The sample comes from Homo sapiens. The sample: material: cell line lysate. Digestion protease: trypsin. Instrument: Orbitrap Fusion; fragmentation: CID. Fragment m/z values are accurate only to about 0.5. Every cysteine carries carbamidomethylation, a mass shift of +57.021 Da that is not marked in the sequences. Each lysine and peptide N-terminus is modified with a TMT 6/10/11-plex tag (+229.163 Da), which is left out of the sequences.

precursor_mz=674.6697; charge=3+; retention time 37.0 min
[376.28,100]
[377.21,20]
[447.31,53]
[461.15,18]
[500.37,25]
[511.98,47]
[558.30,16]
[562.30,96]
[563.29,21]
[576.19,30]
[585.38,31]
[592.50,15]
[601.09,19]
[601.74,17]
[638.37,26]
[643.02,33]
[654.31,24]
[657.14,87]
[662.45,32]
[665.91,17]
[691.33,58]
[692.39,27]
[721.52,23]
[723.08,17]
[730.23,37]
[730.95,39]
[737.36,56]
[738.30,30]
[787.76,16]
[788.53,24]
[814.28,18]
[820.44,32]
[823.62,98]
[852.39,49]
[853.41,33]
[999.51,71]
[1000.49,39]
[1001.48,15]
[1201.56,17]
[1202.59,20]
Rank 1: AQAVSEEEEEEEGK
Confidence in the match: 85%
Elemental formula: C78[13C]8H138N18[15N]2O35
Calculated mass: 2020.9843 Da
Precursor mass error: +1.5 ppm
Explained intensity: 40%
Backbone bonds with an ion: 5 of 13
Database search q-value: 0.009
Source protein: ATP-dependent RNA helicase DDX24 (DDX24, Q9GZR7)
Residues: 78-91
Neutral mass: 2020.987 Da
Order not fixed by the main ion series: A1-A3, V4-E9, E12-G13
Peak annotations:
- 376.28: y1
- 562.30: y3
- 691.33: y4
- 820.44: y5
- 500.37: b3
- 1202.59: b9
- 601.74: b9^2
- 730.95: b11^2
- 823.62: b13^2
- 788.53: y12-18^2
- 377.21: y1 M+1
- 563.29: y3 M+1
- 692.39: y4 M+1